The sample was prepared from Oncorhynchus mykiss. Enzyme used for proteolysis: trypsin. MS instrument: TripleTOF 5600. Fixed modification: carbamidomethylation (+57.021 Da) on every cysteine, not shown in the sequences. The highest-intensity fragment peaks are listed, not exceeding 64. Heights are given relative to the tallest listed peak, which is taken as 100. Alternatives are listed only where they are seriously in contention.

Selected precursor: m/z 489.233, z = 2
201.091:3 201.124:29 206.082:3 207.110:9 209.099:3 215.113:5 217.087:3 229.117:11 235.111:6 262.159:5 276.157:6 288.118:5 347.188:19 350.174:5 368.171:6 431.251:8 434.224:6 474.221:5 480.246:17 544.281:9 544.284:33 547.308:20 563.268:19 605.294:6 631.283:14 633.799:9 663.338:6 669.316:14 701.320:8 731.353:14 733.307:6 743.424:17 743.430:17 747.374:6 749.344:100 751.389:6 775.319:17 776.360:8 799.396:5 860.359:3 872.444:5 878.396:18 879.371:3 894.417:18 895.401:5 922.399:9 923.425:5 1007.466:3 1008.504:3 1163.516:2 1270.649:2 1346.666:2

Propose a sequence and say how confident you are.
VEWTDAEK
Assignment confidence: 0.99
Competing matches: nothing close

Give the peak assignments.
276.157 -> y2+ +EK, 347.188 -> y3+ +A, 563.268 -> y5+ +TD, 749.344 -> y6+ +W, 878.396 -> y7+ +E, 229.117 -> b2+ +VE, 631.283 -> b5+ +WTD, 201.124 -> a2+, 288.118 -> int. TDA